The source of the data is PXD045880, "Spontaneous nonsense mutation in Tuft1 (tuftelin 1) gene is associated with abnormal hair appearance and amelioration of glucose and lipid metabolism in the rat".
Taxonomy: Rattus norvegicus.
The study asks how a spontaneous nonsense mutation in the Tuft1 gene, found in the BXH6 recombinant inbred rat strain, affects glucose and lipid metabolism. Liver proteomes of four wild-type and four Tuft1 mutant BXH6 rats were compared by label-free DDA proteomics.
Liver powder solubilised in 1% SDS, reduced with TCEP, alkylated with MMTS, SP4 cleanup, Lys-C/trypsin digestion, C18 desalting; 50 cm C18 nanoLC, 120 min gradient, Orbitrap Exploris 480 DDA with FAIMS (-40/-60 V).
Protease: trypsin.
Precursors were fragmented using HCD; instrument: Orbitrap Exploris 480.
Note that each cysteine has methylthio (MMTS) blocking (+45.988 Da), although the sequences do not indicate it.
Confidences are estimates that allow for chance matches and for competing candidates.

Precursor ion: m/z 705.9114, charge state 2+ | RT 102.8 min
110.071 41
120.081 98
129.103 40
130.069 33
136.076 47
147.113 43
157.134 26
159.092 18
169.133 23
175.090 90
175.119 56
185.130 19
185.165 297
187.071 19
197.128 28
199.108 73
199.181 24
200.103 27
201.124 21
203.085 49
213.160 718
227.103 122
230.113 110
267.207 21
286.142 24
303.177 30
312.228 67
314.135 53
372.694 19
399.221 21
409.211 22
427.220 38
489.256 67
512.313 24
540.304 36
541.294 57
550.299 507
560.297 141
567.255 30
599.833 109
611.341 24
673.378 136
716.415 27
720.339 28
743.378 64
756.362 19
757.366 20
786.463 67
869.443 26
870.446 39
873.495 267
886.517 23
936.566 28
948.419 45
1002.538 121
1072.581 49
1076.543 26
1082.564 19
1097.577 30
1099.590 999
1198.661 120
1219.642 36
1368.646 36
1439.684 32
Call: LVVPESLLAWQR
Reliability: secure
Error: +3.7 ppm
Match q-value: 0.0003
Precursor neutral mass: 1409.808 Da
Ion assignments:
- 175.119: y1
- 303.177: y2
- 489.256: y3
- 560.297: y4
- 673.378: y5
- 786.463: y6
- 873.495: y7
- 1002.538: y8
- 1099.590: y9
- 550.299: y9++
- 1198.661: y10
- 599.833: y10++
- 213.160: b2
- 312.228: b3
- 1082.564: y9-NH3
- 541.294: y9-H2O++
- 185.165: a2
- 157.134: internal LA-CO
- 169.133: internal VP-CO
- 185.130: internal LA
- 197.128: internal VP
- 199.108: internal PE-CO
- 201.124: internal SL
- 227.103: internal PE
- 314.135: internal PES
- 427.220: internal PESL
- 540.304: internal PESLL
- 611.341: internal PESLLA
- 159.092: imm. W